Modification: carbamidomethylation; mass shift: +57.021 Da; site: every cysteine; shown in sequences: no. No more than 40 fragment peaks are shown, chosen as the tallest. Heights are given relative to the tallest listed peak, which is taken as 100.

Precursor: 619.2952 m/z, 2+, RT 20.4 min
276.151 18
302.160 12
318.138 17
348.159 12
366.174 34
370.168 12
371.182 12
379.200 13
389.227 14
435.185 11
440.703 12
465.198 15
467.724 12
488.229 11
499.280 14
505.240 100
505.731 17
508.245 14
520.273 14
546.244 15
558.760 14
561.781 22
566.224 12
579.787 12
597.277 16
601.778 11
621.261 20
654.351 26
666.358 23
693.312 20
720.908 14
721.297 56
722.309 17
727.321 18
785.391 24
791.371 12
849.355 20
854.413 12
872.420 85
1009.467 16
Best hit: DIHSMHQLEK (prob. 99%)
PTMs: none
Precursor error: -13.1 ppm
Matched intensity: 61%
Order not fixed by the main ion series: none
Peak annotations: 276.15 y2, 348.16 b3-H2O, 366.17 b3, 389.23 y3, 435.19 b4-H2O, 499.28 y4-H2O, 505.24 y8(2+), 508.25 int HQLE, 546.24 b9(2+), 561.78 y9(2+), 566.22 b5-H2O, 654.35 y5, 721.30 b6, 785.39 y6, 849.36 b7, 854.41 y7-H2O, 872.42 y7, 1009.47 y8

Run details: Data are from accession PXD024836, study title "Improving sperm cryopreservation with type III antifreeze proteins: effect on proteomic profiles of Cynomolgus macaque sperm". The proteins had been digested by trypsin. Instrument = timsTOF Pro.